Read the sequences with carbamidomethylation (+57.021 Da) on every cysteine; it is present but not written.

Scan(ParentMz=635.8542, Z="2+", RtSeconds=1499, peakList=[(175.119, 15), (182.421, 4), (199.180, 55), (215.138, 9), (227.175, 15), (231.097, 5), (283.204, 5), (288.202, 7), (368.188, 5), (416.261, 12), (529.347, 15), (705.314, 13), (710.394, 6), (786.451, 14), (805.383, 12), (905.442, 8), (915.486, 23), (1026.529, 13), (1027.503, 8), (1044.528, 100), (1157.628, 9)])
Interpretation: IIEEEQLQLR [0.99]
Monoisotopic mass: 1269.6929 Da
Error: +0.8 ppm
Cleavages seen: 8 of 9
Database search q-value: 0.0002
Measured neutral mass: 1269.694 Da
Order not fixed by the main ion series: E5-Q6
Peak labels:
175.119 y1
199.180 a2
227.175 b2
288.202 y2
416.261 y3
529.347 y4
786.451 y6
915.486 y7
1026.529 y8-H2O
1027.503 y8-NH3
1044.528 y8
1157.628 y9

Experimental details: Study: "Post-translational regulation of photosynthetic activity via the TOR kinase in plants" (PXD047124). The sample is from Nicotiana benthamiana. The sample: material: leaf; treatment: biotin labelling; extract: streptavidin enrichment of biotinylated proteins. Peptides were generated by digestion with trypsin. The mass spectrometer used was Q Exactive, with HCD as the fragmentation method.